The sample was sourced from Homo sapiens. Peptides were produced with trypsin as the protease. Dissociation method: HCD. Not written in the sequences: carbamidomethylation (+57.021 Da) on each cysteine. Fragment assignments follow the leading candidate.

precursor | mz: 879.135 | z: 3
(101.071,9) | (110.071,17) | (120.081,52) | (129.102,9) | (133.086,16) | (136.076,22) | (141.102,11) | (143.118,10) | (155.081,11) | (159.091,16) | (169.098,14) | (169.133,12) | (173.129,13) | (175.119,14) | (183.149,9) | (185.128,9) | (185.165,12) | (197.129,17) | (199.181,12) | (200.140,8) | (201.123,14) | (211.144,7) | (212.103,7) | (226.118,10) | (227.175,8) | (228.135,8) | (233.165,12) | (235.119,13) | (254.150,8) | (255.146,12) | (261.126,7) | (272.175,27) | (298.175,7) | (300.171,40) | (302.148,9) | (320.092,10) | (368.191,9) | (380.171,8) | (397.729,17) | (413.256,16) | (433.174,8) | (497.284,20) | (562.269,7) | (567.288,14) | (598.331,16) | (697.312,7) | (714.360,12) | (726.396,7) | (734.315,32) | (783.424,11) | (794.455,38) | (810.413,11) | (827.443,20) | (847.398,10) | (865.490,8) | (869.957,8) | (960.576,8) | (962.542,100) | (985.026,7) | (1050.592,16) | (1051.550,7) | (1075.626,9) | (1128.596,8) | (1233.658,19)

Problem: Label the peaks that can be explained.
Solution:
* 175.119 = y1
* 272.175 = y2
* 497.284 = y4
* 598.331 = y5
* 794.455 = y7
* 397.729 = y7^2
* 865.490 = y8
* 962.542 = y9
* 1075.626 = y10
* 155.081 = b2
* 254.150 = b3
* 368.191 = b4
* 567.288 = b6
* 714.360 = b7
* 827.443 = b8
* 1128.596 = b11
* 255.146 = y2-17
* 810.413 = b8-17
* 141.102 = int(PA-28)
* 169.098 = int(PA)
* 169.133 = int(PV-28)
* 173.129 = int(VT-28)
* 183.149 = int(LP-28)
* 197.129 = int(PV)
* 201.123 = int(VT)
* 211.144 = int(LP)
* 226.118 = int(PQ)
* 261.126 = int(LM[Oxidation])
* 298.175 = int(PVT)
* 302.148 = int(PGF)
* 320.092 = int(M[Oxidation]GD)
* 433.174 = int(LM[Oxidation]GD)
* 562.269 = int(PGFLM[Oxidation])
* 101.071 = imm(Q)
* 120.081 = imm(F)

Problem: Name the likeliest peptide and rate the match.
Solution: PGVNAQFLPGFLM[Oxidation]GDLPAPVTPQPR (very high, 99%)

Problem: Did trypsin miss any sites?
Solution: Missed sites: 0.

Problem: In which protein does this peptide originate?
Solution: Nucleoporin NUP35 (NUP35, Q8NFH5), residues 28 to 52.